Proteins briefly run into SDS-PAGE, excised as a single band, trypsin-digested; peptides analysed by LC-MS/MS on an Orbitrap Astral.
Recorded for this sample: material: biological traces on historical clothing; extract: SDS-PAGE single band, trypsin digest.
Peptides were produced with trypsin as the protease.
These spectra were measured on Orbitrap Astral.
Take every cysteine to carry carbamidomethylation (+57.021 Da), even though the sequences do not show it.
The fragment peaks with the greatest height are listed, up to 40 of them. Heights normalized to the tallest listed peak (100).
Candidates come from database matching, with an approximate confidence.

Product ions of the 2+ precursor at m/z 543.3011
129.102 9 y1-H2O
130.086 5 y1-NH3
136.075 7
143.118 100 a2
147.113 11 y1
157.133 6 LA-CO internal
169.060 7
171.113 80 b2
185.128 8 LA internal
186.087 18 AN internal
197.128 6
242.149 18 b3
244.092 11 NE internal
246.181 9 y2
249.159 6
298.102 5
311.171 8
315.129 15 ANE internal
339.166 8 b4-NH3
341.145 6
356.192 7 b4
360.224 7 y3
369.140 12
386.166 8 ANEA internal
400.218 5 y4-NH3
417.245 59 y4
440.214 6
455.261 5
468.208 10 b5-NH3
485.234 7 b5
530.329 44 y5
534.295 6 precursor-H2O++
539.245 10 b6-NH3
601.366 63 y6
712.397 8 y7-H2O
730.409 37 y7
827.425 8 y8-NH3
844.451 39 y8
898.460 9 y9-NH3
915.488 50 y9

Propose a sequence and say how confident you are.
GLANEAIGNVK
Assignment confidence: 99%
Also possible: none close